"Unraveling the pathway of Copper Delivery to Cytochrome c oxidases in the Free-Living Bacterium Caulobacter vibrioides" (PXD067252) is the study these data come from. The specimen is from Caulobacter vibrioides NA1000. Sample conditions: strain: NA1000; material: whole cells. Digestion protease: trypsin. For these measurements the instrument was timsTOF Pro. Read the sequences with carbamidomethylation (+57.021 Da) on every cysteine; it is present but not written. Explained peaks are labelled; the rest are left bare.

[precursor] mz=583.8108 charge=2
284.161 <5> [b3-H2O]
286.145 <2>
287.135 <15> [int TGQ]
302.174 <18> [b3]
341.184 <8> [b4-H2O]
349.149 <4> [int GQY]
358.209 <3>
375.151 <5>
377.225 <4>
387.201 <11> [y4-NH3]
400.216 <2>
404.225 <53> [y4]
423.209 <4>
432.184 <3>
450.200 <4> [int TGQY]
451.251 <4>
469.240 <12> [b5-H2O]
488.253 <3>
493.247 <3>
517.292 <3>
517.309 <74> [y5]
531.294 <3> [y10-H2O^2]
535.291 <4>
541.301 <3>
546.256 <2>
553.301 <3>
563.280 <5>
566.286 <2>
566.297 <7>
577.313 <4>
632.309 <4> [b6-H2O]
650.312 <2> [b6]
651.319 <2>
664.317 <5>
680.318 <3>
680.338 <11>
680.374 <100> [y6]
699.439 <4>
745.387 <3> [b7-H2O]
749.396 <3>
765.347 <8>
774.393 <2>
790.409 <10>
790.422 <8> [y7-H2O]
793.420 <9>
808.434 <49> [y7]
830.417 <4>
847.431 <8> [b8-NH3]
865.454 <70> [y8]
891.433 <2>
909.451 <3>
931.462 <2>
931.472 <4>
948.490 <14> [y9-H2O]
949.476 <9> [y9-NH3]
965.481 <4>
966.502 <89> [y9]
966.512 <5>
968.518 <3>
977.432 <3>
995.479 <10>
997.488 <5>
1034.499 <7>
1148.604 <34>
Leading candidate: SLTGQYLTGAR
Match confidence: 0.99
Modified residues: none
Theoretical neutral mass: 1165.6091 Da
Error: -1.8 ppm
Bond coverage: 6 of 10
Protein match: UvrABC system protein A (uvrA, A0A0H3CB72)
Taxon: Caulobacter vibrioides
Precursor neutral mass: 1165.607 Da
Residues whose order the peaks leave open: S1-L2, T8-R11